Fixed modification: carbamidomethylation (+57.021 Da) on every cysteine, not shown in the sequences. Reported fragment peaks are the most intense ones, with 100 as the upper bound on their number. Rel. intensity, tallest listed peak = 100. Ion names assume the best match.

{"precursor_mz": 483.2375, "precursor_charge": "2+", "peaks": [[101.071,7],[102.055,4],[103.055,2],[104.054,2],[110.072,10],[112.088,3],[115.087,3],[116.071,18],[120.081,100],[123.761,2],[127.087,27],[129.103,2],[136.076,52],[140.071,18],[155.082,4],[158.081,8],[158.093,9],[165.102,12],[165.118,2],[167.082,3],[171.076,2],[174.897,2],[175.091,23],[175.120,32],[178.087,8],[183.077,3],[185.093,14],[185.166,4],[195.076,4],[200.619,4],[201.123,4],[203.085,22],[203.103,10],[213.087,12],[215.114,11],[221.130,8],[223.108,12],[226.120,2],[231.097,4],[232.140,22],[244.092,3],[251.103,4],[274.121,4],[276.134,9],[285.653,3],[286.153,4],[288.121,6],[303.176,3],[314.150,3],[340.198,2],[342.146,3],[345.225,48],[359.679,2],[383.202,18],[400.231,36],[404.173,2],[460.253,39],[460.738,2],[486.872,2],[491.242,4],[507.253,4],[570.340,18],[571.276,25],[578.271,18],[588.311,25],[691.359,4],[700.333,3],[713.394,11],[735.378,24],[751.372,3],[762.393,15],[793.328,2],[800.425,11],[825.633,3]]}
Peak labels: y1 = 175.120, y2 = 232.140, y3 = 345.225, y4 = 460.253, y5 = 588.311, y6 = 735.378, b2 = 231.097, y1-NH3 = 158.093, y2-NH3 = 215.114, y5-NH3 = 571.276, y5-H2O++ = 285.653, y6-NH3++ = 359.679, b2-H2O = 213.087, a1 = 102.055, a2 = 203.103, int(QD) = 244.092, int(FQ) = 276.134, Q immonium = 101.071, R-NH3 immonium = 112.088, F immonium = 120.081
First choice: ETFQDLGR (prob. 99%)
Modifications: none
Molecular formula: C41H64N12O15
Monoisotopic mass: 964.4614 Da
Mass error: -1.0 ppm
Backbone bonds with an ion: 6 of 7
Protein: BAR domain-containing protein (NCU11369, V5IM28)
Protein's organism: Neurospora crassa
Neutral mass: 964.460 Da

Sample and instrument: The sample is from Neurospora crassa. Experimental condition: strain: FGSC 2489; genotype: wild type; medium: Vogel's salts, pre-grown on 2% sucrose; treatment: cellobiose; dose: 0.5%; time: 2 minute. The peptides result from digestion with trypsin. Mass spectrometer: Q Exactive.